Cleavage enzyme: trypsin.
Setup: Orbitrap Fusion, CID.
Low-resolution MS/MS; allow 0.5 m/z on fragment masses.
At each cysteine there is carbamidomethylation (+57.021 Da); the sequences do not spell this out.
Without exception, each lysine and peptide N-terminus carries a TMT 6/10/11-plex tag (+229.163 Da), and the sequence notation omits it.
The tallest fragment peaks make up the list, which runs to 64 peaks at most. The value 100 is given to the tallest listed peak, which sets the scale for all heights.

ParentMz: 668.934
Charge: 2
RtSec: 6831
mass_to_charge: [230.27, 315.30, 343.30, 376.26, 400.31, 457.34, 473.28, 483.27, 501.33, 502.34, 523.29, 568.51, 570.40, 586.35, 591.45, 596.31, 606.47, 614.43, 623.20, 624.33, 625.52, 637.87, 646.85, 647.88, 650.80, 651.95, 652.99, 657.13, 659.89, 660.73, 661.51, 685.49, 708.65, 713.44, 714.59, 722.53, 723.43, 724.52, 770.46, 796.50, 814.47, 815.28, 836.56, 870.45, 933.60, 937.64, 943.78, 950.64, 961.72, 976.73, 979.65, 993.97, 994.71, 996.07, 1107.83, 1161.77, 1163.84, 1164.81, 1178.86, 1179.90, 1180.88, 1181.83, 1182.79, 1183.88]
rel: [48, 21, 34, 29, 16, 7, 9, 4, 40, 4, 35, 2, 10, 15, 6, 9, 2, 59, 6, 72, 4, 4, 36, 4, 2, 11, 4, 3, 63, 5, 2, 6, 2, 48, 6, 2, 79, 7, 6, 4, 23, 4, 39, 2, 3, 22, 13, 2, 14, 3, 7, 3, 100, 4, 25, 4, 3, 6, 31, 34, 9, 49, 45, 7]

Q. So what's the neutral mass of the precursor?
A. M = (m/z − 1.00728) × 2 = 1335.853 Da.

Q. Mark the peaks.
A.
y1 +K 376.26
y2 +F 523.29
y3 +T 624.33
y4 +V 723.43
y5 +I 836.56
y6 +T 937.64
y7 +G 994.71
b1 +I 343.30
b2 +G 400.31
b3 +T 501.33
b4 +I 614.43
b5 +V 713.44
b6 +T 814.47
b7 +F 961.72
y3-H2O 606.47
y7-H2O 976.73
b3-H2O 483.27
b4-H2O 596.31
b6-H2O 796.50
a1 315.30
a3 473.28
a4 586.35
a5 685.49
a7 933.60
precursor-H2O^2+ 659.89
b3 isotope 502.34
y3 isotope 625.52
b5 isotope 714.59
y4 isotope 724.52
b6 isotope 815.28

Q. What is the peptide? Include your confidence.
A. IGTIVTFK
Posterior probability: 0.99

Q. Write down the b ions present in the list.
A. b1, b2, b3, b4, b5, b6 and b7.

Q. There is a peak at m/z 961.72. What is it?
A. m/z 961.72 corresponds to b7, i.e. the first 7 residues (IGTIVTF), charge 1+.